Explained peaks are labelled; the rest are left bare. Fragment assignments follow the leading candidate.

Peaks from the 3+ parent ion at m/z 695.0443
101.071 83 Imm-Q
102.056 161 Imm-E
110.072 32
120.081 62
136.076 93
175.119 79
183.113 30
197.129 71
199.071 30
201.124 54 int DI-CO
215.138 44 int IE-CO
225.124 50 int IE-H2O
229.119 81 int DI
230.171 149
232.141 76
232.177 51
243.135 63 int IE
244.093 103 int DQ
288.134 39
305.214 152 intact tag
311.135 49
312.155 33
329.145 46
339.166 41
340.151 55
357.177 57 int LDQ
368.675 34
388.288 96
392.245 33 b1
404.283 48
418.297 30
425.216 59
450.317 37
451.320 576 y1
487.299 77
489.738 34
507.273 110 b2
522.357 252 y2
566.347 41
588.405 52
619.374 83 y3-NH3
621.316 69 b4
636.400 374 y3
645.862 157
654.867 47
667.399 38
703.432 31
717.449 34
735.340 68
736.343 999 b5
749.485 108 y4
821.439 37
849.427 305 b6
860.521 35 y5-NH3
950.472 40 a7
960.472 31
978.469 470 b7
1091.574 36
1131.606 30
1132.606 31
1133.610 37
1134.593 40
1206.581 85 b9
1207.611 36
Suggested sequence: [TMTpro]-SDGGDIELDQLNAK[TMTpro] 99%
Modifications: a TMTpro tag on the N-terminus and a TMTpro tag on K14
Elemental formula: C76[13C]14H149N19[15N]4O32
Monoisotopic mass: 2082.1090 Da
Mass error: +1.0 ppm
Explained intensity: 68%
Backbone bonds with an ion: 11 of 13
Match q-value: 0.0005
Observed mass: 2082.111 Da
Order taken from the database: L8-D9

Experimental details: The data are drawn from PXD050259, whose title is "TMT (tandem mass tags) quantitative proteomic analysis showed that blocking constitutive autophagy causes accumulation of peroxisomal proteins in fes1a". Species of origin: Arabidopsis thaliana. Sample conditions: material: seedlings; medium: MS solid medium. The protein sample was treated with trypsin for digestion. Acquired on Q Exactive HF with HCD.